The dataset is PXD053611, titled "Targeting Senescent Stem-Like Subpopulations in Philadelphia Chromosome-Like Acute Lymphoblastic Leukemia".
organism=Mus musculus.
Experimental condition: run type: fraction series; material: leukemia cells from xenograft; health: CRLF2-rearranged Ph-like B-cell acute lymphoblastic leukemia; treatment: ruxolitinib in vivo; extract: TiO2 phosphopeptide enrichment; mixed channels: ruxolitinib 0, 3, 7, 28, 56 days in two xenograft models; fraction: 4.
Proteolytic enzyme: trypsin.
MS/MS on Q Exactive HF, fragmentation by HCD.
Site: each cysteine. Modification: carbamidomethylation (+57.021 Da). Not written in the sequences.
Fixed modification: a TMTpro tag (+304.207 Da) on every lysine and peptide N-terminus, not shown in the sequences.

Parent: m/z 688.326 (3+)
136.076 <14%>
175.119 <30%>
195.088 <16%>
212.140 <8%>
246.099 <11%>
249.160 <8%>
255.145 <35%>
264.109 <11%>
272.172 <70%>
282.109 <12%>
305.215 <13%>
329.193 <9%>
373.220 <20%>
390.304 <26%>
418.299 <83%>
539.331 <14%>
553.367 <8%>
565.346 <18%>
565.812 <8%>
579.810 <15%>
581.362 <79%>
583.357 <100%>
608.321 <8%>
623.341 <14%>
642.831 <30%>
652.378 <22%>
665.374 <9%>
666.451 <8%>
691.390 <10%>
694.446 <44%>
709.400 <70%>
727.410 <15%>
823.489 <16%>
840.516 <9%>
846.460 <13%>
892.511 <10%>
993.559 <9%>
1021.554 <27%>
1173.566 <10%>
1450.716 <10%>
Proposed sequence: IYLES(+79.97)EHGS(+79.97)PLTPR, probability 0.99
Elemental formula: C79[13C]7H138N20[15N]2O32P2
Calculated monoisotopic mass: 2061.9498 Da
Share of listed intensity explained: 79%
Protein: BCL11 transcription factor A (Bcl11a, Q9QYE3)
Residues whose order the peaks leave open: S5-S9, P10-L11
Fragment assignments:
mz,ion
175.119,y1+
272.172,y2+
373.220,y3+
583.357,y5+
418.299,b1+
581.362,b2+
694.446,b3+
823.489,b4+
255.145,y2-NH3+
565.346,y5-H2O+
652.378,y6-H3PO4+
709.400,y7-H3PO4+
846.460,y8-H3PO4+
892.511,b5-H3PO4+
1021.554,b6-H3PO4+
579.810,b7-H3PO4++
608.321,b8-H3PO4++
390.304,a1+
553.367,a2+
666.451,a3+
195.088,internal-HG
136.076,imm(Y)
305.215,cleaved tag